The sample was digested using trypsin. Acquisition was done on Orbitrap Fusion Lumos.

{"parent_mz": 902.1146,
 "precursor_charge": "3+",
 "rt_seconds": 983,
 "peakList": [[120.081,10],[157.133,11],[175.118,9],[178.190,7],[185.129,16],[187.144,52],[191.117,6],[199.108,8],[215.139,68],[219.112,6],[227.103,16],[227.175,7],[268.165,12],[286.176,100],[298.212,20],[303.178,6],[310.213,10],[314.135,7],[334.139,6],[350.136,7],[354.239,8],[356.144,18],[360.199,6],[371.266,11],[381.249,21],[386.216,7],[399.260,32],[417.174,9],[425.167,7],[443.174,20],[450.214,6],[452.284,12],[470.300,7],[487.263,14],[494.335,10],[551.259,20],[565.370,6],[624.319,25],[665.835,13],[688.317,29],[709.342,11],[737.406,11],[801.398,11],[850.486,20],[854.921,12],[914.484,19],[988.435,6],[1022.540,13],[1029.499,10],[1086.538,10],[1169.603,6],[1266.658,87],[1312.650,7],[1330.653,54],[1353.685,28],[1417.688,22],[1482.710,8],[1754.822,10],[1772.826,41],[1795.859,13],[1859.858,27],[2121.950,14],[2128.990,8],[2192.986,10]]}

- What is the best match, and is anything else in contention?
  - TLALLAFDSPEESPFGDLLHTM(+15.99)QR, near certain, 99%

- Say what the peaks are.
  120.081 = imm F; 157.133 = int(LA-CO); 175.118 = y1; 185.129 = int(LA); 187.144 = a2; 191.117 = int(AF-CO); 199.108 = int(PE-CO); 215.139 = b2; 219.112 = int(AF); 227.103 = int(PE); 227.175 = int(LL); 268.165 = b3-H2O; 286.176 = b3; 298.212 = int(LAL); 303.178 = y2; 314.135 = int(SPE); 334.139 = int(AFD); 350.136 = int(FDS); 356.144 = int(PEE); 371.266 = a4; 381.249 = b4-H2O; 386.216 = y3-CH4SO; 399.260 = b4; 417.174 = int(PFGD); 443.174 = int(SPEE); 450.214 = y3; 487.263 = y4-CH4SO; 494.335 = b5-H2O; 551.259 = y4; 565.370 = b6-H2O; 624.319 = y5-CH4SO; 665.835 = y11^2+; 688.317 = y5; 709.342 = y12^2+; 737.406 = y6-CH4SO; 801.398 = y6; 850.486 = y7-CH4SO; 914.484 = y7; 1022.540 = y9-CH4SO; 1086.538 = y9; 1169.603 = y10-CH4SO; 1266.658 = y11-CH4SO; 1312.650 = y11-H2O; 1330.653 = y11; 1353.685 = y12-CH4SO; 1417.688 = y12; 1754.822 = y15-H2O; 1772.826 = y15; 1795.859 = y16-CH4SO; 1859.858 = y16; 2121.950 = y18; 2128.990 = y19-CH4SO; 2192.986 = y19

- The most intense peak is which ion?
  m/z 286.176 = b3; the first 3 residues (TLA), charge 1+.

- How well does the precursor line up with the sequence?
  Expected m/z 902.1144; deviation +0.2 ppm.

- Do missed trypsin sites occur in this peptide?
  None present.

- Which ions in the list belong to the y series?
  y1, y2, y3, y4, y5, y6, y7, y9, y11, y12, y15, y16, y18 and y19.